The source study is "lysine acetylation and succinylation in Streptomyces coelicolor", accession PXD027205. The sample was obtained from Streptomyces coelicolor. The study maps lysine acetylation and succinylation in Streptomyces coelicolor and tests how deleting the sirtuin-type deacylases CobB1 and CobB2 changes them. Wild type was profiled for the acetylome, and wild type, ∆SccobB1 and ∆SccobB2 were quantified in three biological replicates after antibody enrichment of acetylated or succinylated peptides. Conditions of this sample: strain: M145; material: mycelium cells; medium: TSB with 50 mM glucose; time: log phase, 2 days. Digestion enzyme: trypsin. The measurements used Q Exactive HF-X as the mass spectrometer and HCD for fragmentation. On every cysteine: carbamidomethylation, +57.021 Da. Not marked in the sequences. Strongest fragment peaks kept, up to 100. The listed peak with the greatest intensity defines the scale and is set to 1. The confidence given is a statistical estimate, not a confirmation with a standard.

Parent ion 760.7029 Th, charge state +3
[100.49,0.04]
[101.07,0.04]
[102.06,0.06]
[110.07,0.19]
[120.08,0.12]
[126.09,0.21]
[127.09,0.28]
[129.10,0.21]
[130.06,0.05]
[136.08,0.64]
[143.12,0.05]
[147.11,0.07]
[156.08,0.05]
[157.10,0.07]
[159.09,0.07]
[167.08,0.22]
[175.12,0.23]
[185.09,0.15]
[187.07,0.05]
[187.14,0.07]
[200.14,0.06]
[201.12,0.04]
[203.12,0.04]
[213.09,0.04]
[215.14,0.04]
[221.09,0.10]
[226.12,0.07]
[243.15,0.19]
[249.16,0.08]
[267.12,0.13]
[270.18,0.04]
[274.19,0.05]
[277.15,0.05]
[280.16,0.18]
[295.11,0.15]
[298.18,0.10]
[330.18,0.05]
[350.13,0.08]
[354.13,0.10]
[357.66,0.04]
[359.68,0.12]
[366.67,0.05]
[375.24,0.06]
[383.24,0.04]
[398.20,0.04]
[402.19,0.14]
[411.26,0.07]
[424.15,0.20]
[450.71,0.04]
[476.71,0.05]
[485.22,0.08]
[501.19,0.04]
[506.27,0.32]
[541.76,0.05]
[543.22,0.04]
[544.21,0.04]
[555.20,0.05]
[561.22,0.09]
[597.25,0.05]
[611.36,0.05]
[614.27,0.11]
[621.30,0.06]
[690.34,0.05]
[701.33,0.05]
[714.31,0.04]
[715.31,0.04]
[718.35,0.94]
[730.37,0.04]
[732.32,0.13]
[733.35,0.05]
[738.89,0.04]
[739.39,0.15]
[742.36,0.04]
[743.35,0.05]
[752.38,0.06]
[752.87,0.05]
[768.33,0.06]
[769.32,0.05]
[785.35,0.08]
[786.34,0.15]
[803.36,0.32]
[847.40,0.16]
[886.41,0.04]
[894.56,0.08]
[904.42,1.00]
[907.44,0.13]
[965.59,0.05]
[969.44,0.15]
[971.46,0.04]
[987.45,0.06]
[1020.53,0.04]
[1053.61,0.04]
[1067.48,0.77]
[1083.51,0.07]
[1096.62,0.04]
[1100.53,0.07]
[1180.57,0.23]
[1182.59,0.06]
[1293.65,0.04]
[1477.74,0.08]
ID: (carb)-AKSGGSSNAPSLLYGEPDMTVR, probability 60%; AK(carb)SGGSSNAPSLLYGEPDMTVR, probability 30%
The peaks do not settle the modification site.
Species: Streptomyces coelicolor
Peaks accounted for, taking the likeliest candidate: 175.12 -> y1, 274.19 -> y2, 375.24 -> y3, 506.27 -> y4, 621.30 -> y5, 718.35 -> y6, 359.68 -> y6²⁺, 847.40 -> y7, 904.42 -> y8, 1067.48 -> y9, 1180.57 -> y10, 1293.65 -> y11, 1477.74 -> y13, 243.15 -> b2, 330.18 -> b3, 732.32 -> b8, 366.67 -> b8²⁺, 803.36 -> b9, 402.19 -> b9²⁺, 450.71 -> b10²⁺, 987.45 -> b11, 1100.53 -> b12, 701.33 -> y6-NH3, 886.41 -> y8-H2O, 730.37 -> y13-H2O²⁺, 226.12 -> b2-NH3, 714.31 -> b8-H2O, 715.31 -> b8-NH3, 357.66 -> b8-H2O²⁺, 785.35 -> b9-H2O, 786.34 -> b9-NH3, 969.44 -> b11-H2O, 485.22 -> b11-H2O²⁺, 541.76 -> b12-H2O²⁺, 157.10 -> int(PS-CO), 167.08 -> int(PS-H2O), 185.09 -> int(PS), 187.07 -> int(GE), 201.12 -> int(SL), 213.09 -> int(PD), 221.09 -> int(YG), 249.16 -> int(LY-CO), 277.15 -> int(LY), 280.16 -> int(PSL-H2O), 298.18 -> int(PSL), 350.13 -> int(YGE), 411.26 -> int(PSLL), 102.06 -> imm(E), 136.08 -> imm(Y)